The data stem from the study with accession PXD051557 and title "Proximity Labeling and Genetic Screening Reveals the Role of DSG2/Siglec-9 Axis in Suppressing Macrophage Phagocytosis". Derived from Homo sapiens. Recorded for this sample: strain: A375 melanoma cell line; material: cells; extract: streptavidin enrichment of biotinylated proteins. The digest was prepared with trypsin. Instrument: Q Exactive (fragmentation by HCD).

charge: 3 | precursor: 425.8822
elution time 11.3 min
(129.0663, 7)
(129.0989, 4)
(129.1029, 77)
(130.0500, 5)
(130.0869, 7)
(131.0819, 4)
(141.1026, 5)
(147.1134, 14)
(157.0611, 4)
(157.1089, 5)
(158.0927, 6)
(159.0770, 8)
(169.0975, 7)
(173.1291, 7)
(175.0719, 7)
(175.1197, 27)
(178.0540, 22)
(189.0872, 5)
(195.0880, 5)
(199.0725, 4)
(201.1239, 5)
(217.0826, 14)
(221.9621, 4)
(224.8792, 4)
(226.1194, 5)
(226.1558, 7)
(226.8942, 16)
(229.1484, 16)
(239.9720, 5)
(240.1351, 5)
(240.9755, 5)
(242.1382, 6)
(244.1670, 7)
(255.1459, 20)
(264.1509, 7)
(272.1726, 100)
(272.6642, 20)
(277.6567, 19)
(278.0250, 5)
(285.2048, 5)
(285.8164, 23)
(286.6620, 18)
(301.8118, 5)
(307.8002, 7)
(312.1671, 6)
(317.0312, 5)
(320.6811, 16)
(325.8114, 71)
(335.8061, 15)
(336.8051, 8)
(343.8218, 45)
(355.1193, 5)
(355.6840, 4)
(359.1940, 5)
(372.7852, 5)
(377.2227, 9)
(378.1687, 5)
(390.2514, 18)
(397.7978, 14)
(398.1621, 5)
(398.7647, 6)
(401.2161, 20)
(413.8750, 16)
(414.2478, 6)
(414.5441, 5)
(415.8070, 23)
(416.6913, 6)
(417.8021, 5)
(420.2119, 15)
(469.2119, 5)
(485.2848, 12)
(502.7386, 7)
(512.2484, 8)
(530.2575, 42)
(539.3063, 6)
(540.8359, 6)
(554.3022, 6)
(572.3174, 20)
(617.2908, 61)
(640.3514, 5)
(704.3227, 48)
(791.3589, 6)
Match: RKEASSSEEPR, secure, 99%
Calculated monoisotopic mass: 1274.6215 Da | Share of listed intensity explained: 40% | Cleavages seen: 9 of 10 | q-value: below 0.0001 | Protein match: NK-tumor recognition protein (NKTR, P30414) | Residues: 239-249 | Protein's organism: Homo sapiens | Observed mass: 1274.625 Da
Assignments: 157.11 (y1-H2O), 158.09 (y1-NH3), 175.12 (y1), 255.15 (y2-NH3), 272.17 (y2), 277.66 (b5-H2O++), 285.20 (b2), 286.66 (b5++), 401.22 (y3), 414.25 (b3), 420.21 (precursor-NH3+++), 485.28 (b4), 502.74 (b9++), 512.25 (y4-H2O), 530.26 (y4), 554.30 (b5-H2O), 572.32 (b5), 617.29 (y5), 704.32 (y6), 791.36 (y7)